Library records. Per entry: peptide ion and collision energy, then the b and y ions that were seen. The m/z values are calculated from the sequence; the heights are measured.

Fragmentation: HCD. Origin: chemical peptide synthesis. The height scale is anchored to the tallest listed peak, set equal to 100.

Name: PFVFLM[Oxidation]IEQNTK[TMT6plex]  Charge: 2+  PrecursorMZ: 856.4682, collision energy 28
245.128;33 b2,
344.197;54 b3,
376.276;19 y1,
477.323;13 y2,
491.265;21 b4,
591.366;29 y3,
604.349;29 b5,
684.873;7 y9++,
719.425;36 y4,
734.408;11 y10++,
751.385;30 b6,
848.468;100 y5,
864.469;25 b7,
961.552;36 y6,
993.511;10 b8,
1108.587;32 y7,
1221.671;19 y8

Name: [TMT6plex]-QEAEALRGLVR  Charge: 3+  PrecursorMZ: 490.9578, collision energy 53
175.119;100 y1,
274.187;10 y2,
300.701;1 y5++,
358.229;58 b1,
387.271;4 y3,
392.761;5 y7++,
444.293;25 y4,
487.271;65 b2,
492.801;2 y9++,
514.290;5 b7++,
542.801;1 b8++,
557.322;1 y10++,
558.308;24 b3,
687.351;22 b4,
758.388;7 b5,
871.472;2 b6

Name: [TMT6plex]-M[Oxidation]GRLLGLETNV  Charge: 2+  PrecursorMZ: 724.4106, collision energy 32
232.129;30 y2,
333.177;24 y3,
377.206;11 b1,
408.752;6 b5++,
437.263;8 b6++,
462.219;7 y4,
493.805;13 b7++,
558.326;67 b8++,
608.850;41 b9++,
665.871;100 b10++,
703.412;9 b4,
816.496;7 b5,
986.602;5 b7,
1071.616;22 y10,
1115.644;12 b8

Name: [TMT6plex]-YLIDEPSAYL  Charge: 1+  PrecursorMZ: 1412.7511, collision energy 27
393.234;11 b1,
506.318;22 b2,
550.287;8 y5,
619.402;32 b3,
734.429;77 b4,
863.471;100 b5,
960.524;5 b6,
1020.525;2 y9,
1047.556;10 b7,
1118.593;27 b8,
1281.656;28 b9

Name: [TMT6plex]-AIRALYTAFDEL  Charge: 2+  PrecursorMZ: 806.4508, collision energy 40
132.102;12 y1,
261.145;2 y2,
301.207;13 b1,
414.291;12 b2,
459.292;14 b6++,
509.816;32 b7++,
545.335;34 b8++,
570.393;7 b3,
618.869;15 b9++,
641.430;4 b4,
676.382;100 b10++,
740.904;8 b11++,
754.514;7 b5,
917.577;6 b6,
1018.625;13 b7,
1089.662;11 b8,
1198.610;3 y10,
1236.730;3 b9,
1351.757;13 b10

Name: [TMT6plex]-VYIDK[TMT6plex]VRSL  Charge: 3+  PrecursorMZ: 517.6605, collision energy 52
132.102;10 y1,
188.121;2 y3++,
219.134;7 y2,
329.239;100 b1,
375.235;9 y3,
416.284;3 y5++,
473.798;1 y6++,
474.303;11 y4,
492.302;72 b2,
539.339;8 b5++,
605.386;16 b3,
720.413;38 b4,
831.561;3 y5,
946.588;4 y6,
1222.736;2 y8

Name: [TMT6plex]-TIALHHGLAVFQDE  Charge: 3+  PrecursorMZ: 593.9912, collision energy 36
148.060;21 y1,
263.087;23 y2,
331.218;1 b1,
383.245;2 b5++,
444.302;1 b2,
451.774;14 b6++,
480.285;37 b7++,
515.339;5 b3,
536.827;47 b8++,
572.345;100 b9++,
621.880;55 b10++,
628.423;11 b4,
695.414;7 b11++,
759.443;4 b12++,
765.482;16 b5,
816.957;2 b13++,
902.541;1 b6